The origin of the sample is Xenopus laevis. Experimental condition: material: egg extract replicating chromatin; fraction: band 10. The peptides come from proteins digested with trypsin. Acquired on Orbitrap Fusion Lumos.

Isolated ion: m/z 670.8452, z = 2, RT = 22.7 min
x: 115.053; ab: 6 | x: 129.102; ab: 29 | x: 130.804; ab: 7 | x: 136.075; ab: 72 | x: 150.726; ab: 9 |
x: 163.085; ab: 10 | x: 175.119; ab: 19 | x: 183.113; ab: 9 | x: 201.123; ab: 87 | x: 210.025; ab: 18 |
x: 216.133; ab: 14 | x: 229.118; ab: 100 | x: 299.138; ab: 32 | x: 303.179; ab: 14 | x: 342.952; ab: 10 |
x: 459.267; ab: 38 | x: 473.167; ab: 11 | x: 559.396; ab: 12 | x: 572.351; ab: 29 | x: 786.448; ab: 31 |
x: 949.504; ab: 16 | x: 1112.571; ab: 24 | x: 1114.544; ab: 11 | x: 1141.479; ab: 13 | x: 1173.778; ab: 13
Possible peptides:
- VEYYDVLGVQR, 0.99
Chemical formula: C61H93N15O19 | Explained intensity: 68% | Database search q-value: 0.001 | Observed mass: 1339.676 Da
Ion assignments:
y1 175.12
y2 303.18
y4 459.27
y5 572.35
y7 786.45
y8 949.50
y9 1112.57
b2 229.12
a2 201.12
Y immonium 136.08